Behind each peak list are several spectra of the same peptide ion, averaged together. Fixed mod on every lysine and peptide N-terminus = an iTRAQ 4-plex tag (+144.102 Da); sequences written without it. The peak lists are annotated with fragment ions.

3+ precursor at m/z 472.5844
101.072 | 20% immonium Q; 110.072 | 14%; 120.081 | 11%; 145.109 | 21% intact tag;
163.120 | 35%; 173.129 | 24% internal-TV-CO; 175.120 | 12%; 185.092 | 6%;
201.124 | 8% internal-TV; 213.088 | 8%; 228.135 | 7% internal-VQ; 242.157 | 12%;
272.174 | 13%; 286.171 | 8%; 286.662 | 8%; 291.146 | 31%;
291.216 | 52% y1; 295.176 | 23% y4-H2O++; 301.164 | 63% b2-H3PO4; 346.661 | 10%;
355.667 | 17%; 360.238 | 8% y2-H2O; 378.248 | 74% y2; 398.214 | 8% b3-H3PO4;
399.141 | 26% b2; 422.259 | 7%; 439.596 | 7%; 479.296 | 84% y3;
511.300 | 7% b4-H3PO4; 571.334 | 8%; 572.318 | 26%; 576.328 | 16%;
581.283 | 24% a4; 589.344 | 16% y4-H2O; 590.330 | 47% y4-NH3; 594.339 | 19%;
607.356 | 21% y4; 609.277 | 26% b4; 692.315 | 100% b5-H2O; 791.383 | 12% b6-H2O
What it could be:
1. SS(ph)PITVQTSK - 0.80
2. S(ph)SPITVQTSK - 0.15

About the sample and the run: The sample material stems from Mus musculus. Fragmentation = HCD.